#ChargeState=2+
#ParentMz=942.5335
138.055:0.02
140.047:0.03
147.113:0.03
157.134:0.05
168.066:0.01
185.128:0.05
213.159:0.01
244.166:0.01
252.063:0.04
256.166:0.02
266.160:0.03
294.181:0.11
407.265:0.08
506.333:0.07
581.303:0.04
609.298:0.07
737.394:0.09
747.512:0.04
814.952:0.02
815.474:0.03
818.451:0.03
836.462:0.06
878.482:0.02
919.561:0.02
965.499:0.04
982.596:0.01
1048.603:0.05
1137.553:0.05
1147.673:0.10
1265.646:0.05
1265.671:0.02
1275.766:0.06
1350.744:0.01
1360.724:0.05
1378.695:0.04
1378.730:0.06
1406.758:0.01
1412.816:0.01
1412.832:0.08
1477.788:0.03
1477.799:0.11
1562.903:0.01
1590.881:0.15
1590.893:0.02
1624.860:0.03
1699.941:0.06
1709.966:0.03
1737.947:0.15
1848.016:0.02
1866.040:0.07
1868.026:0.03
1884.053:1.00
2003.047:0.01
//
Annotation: 1884.053 precursor, 1737.947 b16, 1590.881 b15, 294.181 y2, 1477.799 b14, 1147.673 y10, 737.394 b7, 407.265 y3, 1412.832 y12, 506.333 y4, 609.298 b6, 1378.730 b13, 1275.766 y11, 836.462 b8, 1699.941 y15, 1360.724 b13-H2O, 1137.553 b11, 1265.646 b12, 185.128 b2, 1048.603 y9, 157.134 a2, 747.512 y6, 965.499 b9, 581.303 a6, 147.113 y1, 266.160 internal-HK, 1709.966 a16, 818.451 b8-H2O, 919.561 y8, 814.952 y14^2+, 256.166 b3, 213.159 internal-IV, 1350.744 a13
Putative peptide: AIASEHKVEGDKIVLFK
Reliability: very high, 99%
Mods: none; Calculated mass: 1883.0516 Da; Mass error: +0.4 ppm; Backbone bonds with an ion: 13 of 16; Observed mass: 1883.052 Da; Residues whose order the peaks leave open: A1-I2, S4-E5, G10-D11

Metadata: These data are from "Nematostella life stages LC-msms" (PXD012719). The biological source of the sample is Nematostella vectensis. The protease used was trypsin. Spectra were acquired on Q Exactive. These are deconvoluted peaks, so an ion of higher charge, the precursor included, can appear at its 1+ m/z.